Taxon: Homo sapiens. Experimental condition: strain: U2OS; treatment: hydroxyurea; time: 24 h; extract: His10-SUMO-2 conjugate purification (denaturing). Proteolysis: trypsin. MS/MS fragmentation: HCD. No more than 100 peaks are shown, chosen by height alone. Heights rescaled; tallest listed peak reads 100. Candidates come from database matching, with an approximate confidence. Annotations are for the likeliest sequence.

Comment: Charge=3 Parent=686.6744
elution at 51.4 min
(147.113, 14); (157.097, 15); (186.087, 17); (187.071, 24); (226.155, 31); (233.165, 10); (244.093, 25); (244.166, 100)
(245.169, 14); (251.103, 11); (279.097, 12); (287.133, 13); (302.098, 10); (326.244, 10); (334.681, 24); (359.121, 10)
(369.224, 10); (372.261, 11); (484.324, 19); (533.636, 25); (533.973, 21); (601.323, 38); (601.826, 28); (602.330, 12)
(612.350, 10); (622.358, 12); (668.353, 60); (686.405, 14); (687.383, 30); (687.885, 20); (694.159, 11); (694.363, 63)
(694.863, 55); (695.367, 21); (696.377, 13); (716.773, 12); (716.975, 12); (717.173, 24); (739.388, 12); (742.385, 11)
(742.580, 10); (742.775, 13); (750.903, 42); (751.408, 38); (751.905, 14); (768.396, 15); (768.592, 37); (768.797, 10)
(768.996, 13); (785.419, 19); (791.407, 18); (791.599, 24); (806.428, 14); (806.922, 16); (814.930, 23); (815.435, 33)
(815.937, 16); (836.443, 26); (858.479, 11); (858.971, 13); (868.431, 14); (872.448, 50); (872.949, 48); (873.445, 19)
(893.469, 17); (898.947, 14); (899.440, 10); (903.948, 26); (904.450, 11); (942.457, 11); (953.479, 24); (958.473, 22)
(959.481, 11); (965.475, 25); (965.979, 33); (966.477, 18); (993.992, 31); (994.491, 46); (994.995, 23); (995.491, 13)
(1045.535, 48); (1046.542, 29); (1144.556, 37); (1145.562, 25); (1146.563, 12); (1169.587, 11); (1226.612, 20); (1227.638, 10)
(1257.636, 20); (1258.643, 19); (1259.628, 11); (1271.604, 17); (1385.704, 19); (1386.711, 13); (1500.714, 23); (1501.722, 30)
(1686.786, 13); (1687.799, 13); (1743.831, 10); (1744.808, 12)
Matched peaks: 147.113 y1; 244.166 y2; 372.261 y3; 622.358 y5; 785.419 y6; 1045.535 y8; 601.323 y9²⁺; 694.363 y10²⁺; 750.903 y11²⁺; 814.930 y12²⁺; 872.448 y13²⁺; 965.475 y15²⁺; 993.992 y16²⁺; 186.087 b3; 226.155 y2-H2O; 768.396 y6-NH3; 742.385 y11-NH3²⁺; 244.093 GGE internal; 302.098 GED internal; 359.121 GGED internal; 245.169 y2 13C; 601.826 y9²⁺ 13C; 602.330 y9²⁺ 13C2; 694.863 y10²⁺ 13C; 695.367 y10²⁺ 13C2; 751.408 y11²⁺ 13C; 751.905 y11²⁺ 13C2; 815.435 y12²⁺ 13C; 815.937 y12²⁺ 13C2; 872.949 y13²⁺ 13C; 873.445 y13²⁺ 13C2; 965.979 y15²⁺ 13C; 966.477 y15²⁺ 13C2; 994.491 y16²⁺ 13C; 994.995 y16²⁺ 13C2; 995.491 y16²⁺ 13C3; 1046.542 y8 13C
Putative IDs: {"AGGEDQLWRPYYSYKPK": "very strong, 99%"}
Modified residues: none
Explained intensity: 49%
Bonds covered: 14 of 16
From protein: Zinc finger and BTB domain-containing protein 4 (ZBTB4, Q9P1Z0)
Stretches of unproven order: P10-Y11, S13-Y14